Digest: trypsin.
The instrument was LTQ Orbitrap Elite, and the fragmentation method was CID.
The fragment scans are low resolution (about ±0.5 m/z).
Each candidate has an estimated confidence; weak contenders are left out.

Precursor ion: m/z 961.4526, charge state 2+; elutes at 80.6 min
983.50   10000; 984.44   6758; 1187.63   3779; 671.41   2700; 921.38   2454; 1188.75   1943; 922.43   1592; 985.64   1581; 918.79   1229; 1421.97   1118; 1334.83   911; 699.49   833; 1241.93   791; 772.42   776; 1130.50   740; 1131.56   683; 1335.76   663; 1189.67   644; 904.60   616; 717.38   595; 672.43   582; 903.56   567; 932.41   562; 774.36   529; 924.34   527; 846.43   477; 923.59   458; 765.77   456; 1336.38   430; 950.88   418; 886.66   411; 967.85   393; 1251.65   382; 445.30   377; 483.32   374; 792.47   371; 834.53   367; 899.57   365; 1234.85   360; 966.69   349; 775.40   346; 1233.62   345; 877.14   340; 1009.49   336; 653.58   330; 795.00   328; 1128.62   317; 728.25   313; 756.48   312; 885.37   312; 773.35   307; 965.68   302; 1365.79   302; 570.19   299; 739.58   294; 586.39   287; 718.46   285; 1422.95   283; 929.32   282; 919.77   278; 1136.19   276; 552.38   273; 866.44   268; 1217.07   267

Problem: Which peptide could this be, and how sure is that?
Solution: SIDGGASFGFPNTPEQAAR
Probability: 99%
Lower-ranked matches: none

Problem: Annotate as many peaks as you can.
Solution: 445.30 y4, 671.41 y6, 772.42 y7, 983.50 y9, 1130.50 y10, 1187.63 y11, 1334.83 y12, 792.47 b9, 1251.65 b13, 570.19 b7-H2O, 717.38 b8-H2O, 774.36 b9-H2O, 921.38 b10-H2O, 1233.62 b13-H2O, 672.43 y6 isotope, 718.46 b8-H2O isotope, 773.35 y7 isotope, 922.43 b10-H2O isotope, 984.44 y9 isotope, 1188.75 y11 isotope, 1335.76 y12 isotope

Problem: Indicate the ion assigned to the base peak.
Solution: It is y9 at m/z 983.50: the last 9 residues (PNTPEQAAR), charge 1+.

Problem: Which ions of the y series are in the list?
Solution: y4, y6, y7, y9, y10, y11 and y12.

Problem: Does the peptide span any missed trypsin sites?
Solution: None present.

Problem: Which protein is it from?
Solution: Phospholipase D (CFC21_103911, A0A9R1M8U9, Triticum aestivum), residues 509 to 527 (not unique: other genes encoding it, 2).